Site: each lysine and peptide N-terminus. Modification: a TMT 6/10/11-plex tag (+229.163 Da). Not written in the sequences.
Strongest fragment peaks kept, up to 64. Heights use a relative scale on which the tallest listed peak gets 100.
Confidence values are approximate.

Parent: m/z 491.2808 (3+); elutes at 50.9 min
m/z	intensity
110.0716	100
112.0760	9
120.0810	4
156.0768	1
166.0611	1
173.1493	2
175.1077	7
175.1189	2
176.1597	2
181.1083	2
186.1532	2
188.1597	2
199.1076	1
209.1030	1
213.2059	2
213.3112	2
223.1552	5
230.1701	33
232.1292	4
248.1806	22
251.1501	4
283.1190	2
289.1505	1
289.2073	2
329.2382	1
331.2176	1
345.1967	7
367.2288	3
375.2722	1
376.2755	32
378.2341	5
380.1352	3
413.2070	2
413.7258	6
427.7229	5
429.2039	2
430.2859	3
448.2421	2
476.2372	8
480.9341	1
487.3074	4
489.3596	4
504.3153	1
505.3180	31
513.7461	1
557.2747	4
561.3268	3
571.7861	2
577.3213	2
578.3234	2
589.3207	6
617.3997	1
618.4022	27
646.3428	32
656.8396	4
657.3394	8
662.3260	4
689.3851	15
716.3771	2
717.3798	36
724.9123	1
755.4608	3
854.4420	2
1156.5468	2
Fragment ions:
110.0716 Imm-H
181.1083 internal AH-CO
209.1030 internal AH
223.1552 internal HL-CO
230.1701 whole tag
251.1501 internal HL
345.1967 b1
376.2755 y1
378.2341 y4++
427.7229 b6++
448.2421 a2
476.2372 b2
487.3074 y2-H2O
505.3180 y2
561.3268 a3
589.3207 b3
618.4022 y3
646.3428 b4
689.3851 a5
717.3798 b5
755.4608 y4
854.4420 b6
Top hit: DMLGAHLEK [99%]
Modifications: only the fixed ones
Elemental formula: C59[13C]8H112N14[15N]2O18S
Monoisotopic mass: 1470.8270 Da
Error: -4.4 ppm
Bond coverage: 8 of 8
Precursor neutral mass: 1470.821 Da

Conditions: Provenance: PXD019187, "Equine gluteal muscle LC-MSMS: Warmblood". Sample source (organism): Equus caballus. Recorded for this sample: strain: Warmblood; material: gluteus medius muscle; mixed groups: myofibrillar myopathy and control horses in one TMT10 set; extract: RIPA buffer protein extract, tryptic peptides. Enzyme: trypsin. For these measurements the instrument was Q Exactive HF.